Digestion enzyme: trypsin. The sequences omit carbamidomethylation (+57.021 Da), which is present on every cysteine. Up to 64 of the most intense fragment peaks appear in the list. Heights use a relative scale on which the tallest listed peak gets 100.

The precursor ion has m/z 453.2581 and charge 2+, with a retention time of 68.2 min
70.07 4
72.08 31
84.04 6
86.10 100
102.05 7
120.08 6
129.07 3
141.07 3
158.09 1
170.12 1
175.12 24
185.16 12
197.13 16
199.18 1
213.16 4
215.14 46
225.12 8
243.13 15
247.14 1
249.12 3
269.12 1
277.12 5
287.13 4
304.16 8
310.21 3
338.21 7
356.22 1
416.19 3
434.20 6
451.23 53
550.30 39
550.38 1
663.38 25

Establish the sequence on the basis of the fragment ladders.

From precursor m/z 453.2581 and charge 2+, the neutral mass comes to 904.502 Da.

y series read C-terminus first; origin at water plus a proton (19.018):
y1 175.12: +156.10 = R
y2 304.16: +129.04 = E
y3 451.23: +147.07 = F
y4 550.30: +99.07 = V
y5 663.38: +113.08 = L/I
Gap from the last y ion to MH+: 242.13 = a gap consistent with E + L/I, or K + N

b-ion series, N-terminus onward, starting at 1.007 (a proton):
b2 243.13: +242.12 = a gap consistent with E + L/I, or K + N
b3 356.22: +113.09 = L/I

Partial sequence: {242.12}LVFER. Leu and Ile weigh the same, so both are written L.

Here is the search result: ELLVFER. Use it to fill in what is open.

EL accounts for the 242.12 gap (calc. 242.127).
Its calculated mass is 904.502 Da, and the precursor gives 904.502.

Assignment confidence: firm
Labelled peaks: 175.12 y1, 304.16 y2, 451.23 y3, 550.30 y4, 663.38 y5, 243.13 b2, 356.22 b3, 158.09 y1-17, 287.13 y2-17, 434.20 y3-17, 225.12 b2-18, 338.21 b3-18, 102.05 a1, 215.14 a2, 185.16 LV-28 internal, 213.16 LV internal, 247.14 VF internal, 249.12 FE-28 internal, 277.12 FE internal, 72.08 imm(V), 84.04 imm(E-18), 86.10 imm(L/I), 120.08 imm(F)